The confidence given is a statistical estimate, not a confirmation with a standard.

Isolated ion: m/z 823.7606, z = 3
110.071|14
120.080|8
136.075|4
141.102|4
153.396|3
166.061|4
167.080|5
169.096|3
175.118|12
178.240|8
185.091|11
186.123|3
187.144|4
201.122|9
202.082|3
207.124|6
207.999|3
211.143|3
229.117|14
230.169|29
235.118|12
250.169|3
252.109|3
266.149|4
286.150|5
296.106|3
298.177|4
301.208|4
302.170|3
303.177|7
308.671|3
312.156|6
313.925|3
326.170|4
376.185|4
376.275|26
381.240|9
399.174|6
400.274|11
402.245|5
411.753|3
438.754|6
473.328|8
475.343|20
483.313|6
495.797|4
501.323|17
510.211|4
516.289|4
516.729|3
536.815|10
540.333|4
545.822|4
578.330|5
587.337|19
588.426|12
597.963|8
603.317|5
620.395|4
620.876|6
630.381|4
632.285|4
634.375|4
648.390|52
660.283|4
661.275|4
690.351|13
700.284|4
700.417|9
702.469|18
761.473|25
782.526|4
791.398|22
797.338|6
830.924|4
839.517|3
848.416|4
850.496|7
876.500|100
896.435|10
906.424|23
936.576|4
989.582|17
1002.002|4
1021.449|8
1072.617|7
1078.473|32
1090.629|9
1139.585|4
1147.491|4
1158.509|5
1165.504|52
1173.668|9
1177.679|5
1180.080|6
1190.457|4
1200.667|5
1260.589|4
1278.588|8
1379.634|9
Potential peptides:
1. (tmt)-AVTFIDLTTLSGDDTSSNVQR (99%)
Modified residues: a TMT 6/10/11-plex tag on the N-terminus | Elemental formula: C102[13C]4H174N27[15N]O39 | Mass error: +0.1 ppm | Intensity explained: 58% | Bond coverage: 20 of 20 | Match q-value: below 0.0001 | Source protein: deoxyribose-phosphate aldolase (DERA, A0ABI7Z4I7) | Position in protein: 136-156 | Taxon: Felis catus | Order not shown by the fragments: none
Ion assignments:
876.500: b(6)
648.390: b(4)
1165.504: y(11)
1078.473: y(10)
230.169: cleaved tag
761.473: b(5)
906.424: y(8)
791.398: y(7)
989.582: b(7)
501.323: b(3)
229.117: internal ID
690.351: y(6)
175.118: y(1)
400.274: b(2)
1173.668: b(9)-H2O
1090.629: b(8)
1379.634: y(13)
201.122: internal VT
120.080: imm F
473.328: a(3)
1021.449: y(9)
1278.588: y(12)
1072.617: b(8)-H2O
303.177: y(2)
483.313: b(3)-H2O
286.150: y(2)-NH3
402.245: y(3)
603.317: y(5)
630.381: b(4)-H2O
1147.491: y(11)-H2O
376.185: internal FID
516.289: y(4)
301.208: b(1)
620.395: a(4)
302.170: internal TLS
202.082: internal SN

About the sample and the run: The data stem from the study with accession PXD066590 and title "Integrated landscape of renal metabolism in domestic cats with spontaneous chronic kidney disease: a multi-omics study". The sample originates from Felis catus. The study profiles metabolic reprogramming in the kidneys of domestic cats with spontaneous chronic kidney disease, comparing healthy controls, early-stage (IRIS 1/2) and late-stage (IRIS 3/4) CKD. Renal cortex and medulla proteomes were measured with TMT 6-plex multiplexing, with pooled reference channels in every set, alongside serum metabolomics and tissue RNA-seq. Proteins were proteolysed with trypsin. Measurements were performed with Orbitrap Fusion Lumos as the instrument.